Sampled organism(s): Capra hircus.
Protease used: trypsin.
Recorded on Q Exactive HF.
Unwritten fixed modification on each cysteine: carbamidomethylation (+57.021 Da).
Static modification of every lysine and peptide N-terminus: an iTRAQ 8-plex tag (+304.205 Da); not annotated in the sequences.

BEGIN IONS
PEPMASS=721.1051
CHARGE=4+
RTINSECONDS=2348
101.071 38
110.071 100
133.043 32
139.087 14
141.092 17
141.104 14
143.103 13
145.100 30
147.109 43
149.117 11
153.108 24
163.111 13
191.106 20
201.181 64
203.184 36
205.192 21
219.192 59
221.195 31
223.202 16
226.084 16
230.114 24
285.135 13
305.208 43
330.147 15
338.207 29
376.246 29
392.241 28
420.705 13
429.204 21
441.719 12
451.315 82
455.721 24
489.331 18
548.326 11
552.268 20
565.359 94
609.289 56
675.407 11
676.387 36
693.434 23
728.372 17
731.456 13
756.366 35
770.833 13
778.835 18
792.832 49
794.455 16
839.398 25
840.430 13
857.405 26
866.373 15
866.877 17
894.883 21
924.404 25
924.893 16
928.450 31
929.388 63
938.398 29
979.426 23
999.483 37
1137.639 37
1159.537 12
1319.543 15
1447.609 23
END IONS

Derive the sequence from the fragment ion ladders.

Precursor m/z = 721.1051, charge = 4+, neutral mass = 2880.391 Da.

Stepping through the y ions from the C-terminus, beginning from water plus a proton (19.018):
y1 451.315: +432.297 = K(+304.21)
y2 565.359: +114.044 = N
y4 794.455: +229.096 = a mass that would fit Q + T
Gap from the last y ion to MH+: 2086.94 = a gap (residues unknown)

Series: b; read from: N-terminus; start: a proton (1.007):
b1 392.241: +391.234 = S with the terminal +304.21
b2 552.268: +160.027 = C(+57.02)
b3 609.289: +57.021 = G
b4 756.366: +147.077 = F
b5 857.405: +101.039 = T
b6 928.450: +71.045 = A
b7 999.483: +71.033 = A
b9 1319.543: +320.060 = a mass that would fit C(+57.02) + C(+57.02)
b10 1447.609: +128.066 = Q

The complement of y 794.455 lies 640.34 from b 1447.609: a gap (residues unknown)

These steps get as far as SCGFTAA(320.060 Da)Q(640.34 Da)(229.096 Da)NK, leaving the gaps open.

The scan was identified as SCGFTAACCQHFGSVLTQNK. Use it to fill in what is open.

320.060: C[+57.0215]C[+57.0215], 320.061 by calculation
640.34: HFGSVL, 640.333 by calculation
229.096: TQ, 229.106 by calculation
Calculated mass 2880.393 Da; observed 2880.391 Da.

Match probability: 0.99
Marked peaks:
110.071 imm(H)
565.359 y2
451.315 y1
929.388 b14-H2O++
609.289 b3
792.832 b11++
101.071 imm(Q)
999.483 b7
676.387 y3-NH3
756.366 b4
133.043 imm(C(cam))
928.450 b6
938.398 b14++
392.241 b1
857.405 b5
839.398 b5-H2O
230.114 int(TQ)
1447.609 b10
979.426 b15-NH3++
894.883 b13++
552.268 b2
866.877 b12++ isotope
728.372 a4
794.455 y4
866.373 b12++
1319.543 b9
285.135 int(HF)
1159.537 b8
548.326 y2-NH3
675.407 y3-H2O